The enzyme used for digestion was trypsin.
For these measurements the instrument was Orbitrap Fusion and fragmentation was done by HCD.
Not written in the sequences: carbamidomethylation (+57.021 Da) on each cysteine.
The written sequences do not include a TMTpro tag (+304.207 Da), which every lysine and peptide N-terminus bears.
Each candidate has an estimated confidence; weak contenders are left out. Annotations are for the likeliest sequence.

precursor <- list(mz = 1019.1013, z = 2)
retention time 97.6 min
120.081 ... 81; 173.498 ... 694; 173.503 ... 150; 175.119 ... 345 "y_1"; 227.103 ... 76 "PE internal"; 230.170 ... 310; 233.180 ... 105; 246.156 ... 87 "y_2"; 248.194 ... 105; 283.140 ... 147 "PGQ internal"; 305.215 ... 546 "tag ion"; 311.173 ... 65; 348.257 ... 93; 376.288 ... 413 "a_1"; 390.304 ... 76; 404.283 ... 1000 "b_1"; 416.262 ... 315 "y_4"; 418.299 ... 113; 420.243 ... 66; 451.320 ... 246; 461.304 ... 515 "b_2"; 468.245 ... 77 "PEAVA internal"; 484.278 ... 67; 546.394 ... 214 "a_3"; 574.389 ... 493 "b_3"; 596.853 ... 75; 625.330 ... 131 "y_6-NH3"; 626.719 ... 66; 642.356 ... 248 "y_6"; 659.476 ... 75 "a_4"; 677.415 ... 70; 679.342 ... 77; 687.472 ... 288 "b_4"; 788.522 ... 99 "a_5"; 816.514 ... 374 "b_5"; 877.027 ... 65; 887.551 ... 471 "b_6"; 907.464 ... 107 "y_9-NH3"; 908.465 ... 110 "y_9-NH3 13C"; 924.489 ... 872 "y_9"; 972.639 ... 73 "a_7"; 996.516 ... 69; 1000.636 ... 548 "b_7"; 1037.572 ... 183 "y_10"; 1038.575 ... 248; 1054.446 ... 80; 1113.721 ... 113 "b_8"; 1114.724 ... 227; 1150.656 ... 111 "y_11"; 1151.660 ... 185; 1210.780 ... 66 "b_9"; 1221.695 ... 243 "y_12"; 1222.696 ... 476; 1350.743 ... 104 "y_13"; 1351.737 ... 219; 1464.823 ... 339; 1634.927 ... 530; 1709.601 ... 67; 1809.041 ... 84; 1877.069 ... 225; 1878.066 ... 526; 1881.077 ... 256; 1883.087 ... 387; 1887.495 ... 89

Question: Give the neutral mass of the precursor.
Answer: Subtract 1.00728 from the m/z and multiply the result by 2: 2036.188 Da.

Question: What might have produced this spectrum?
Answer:
  VGLLEALLPGQPEAVAR [secure]

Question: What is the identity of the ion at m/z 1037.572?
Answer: Assignment for m/z 1037.572: y_10, i.e. the last 10 residues (LPGQPEAVAR), charge 1+.

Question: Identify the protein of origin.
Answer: Glutathione synthetase (Gss, P46413), residues 314 to 330.